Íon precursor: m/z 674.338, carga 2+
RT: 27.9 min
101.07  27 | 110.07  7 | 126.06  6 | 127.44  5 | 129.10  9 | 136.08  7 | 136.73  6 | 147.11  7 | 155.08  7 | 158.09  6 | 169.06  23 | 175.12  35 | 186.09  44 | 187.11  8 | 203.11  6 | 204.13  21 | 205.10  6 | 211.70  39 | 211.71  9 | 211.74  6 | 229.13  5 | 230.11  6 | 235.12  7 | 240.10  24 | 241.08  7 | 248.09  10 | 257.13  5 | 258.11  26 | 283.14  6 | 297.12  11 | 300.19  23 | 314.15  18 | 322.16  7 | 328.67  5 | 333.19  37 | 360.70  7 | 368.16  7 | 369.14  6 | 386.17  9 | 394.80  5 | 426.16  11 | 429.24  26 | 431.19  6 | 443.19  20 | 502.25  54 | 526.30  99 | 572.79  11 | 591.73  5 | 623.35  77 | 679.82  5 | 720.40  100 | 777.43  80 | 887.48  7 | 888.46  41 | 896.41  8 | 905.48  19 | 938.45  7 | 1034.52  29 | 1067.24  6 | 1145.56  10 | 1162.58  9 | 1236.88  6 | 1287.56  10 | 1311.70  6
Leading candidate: GQQQ(deam)QGPPPPQGK - high, 99%
Elemental formula: C57H90N18O20
Calculated monoisotopic mass: 1346.6579 Da
Share of listed intensity explained: 65%
Order taken from the database: G1-Q2, P10-Q11
Annotated peaks:
101.07  27 = imm. Q | 110.07  7 = ? | 126.06  6 = ? | 127.44  5 = ? | 129.10  9 = y1-H2O | 136.08  7 = ? | 136.73  6 = ? | 147.11  7 = y1 | 155.08  7 = internal GP | 158.09  6 = a2 | 169.06  23 = b2-NH3 | 175.12  35 = ? | 186.09  44 = b2 | 187.11  8 = y2-NH3 | 203.11  6 = ? | 204.13  21 = y2 | 205.10  6 = ? | 211.70  39 = ? | 211.71  9 = ? | 211.74  6 = ? | 229.13  5 = ? | 230.11  6 = internal QQ(deam)-CO | 235.12  7 = ? | 240.10  24 = ? | 241.08  7 = ? | 248.09  10 = ? | 257.13  5 = ? | 258.11  26 = internal QQ(deam) | 283.14  6 = internal QGP | 297.12  11 = b3-NH3 | 300.19  23 = ? | 314.15  18 = b3 | 322.16  7 = ? | 328.67  5 = ? | 333.19  37 = ? | 360.70  7 = y7²⁺ | 368.16  7 = ? | 369.14  6 = ? | 386.17  9 = internal QQQ(deam) | 394.80  5 = ? | 426.16  11 = b4-NH3 | 429.24  26 = y4 | 431.19  6 = ? | 443.19  20 = b4 | 502.25  54 = ? | 526.30  99 = y5 | 572.79  11 = ? | 591.73  5 = ? | 623.35  77 = y6 | 679.82  5 = ? | 720.40  100 = y7 | 777.43  80 = y8 | 887.48  7 = ? | 888.46  41 = y9-NH3 | 896.41  8 = ? | 905.48  19 = y9 | 938.45  7 = ? | 1034.52  29 = y10 | 1067.24  6 = ? | 1145.56  10 = y11-NH3 | 1162.58  9 = y11 | 1236.88  6 = ? | 1287.56  10 = ? | 1311.70  6 = ?

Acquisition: Material from Homo sapiens was analysed. Sample conditions: material: stimulated saliva; extract: LysC and trypsin digest; method: nano-LC C18 reversed phase, Q Exactive HF, top12 DDA HCD. Fragmentation type: HCD.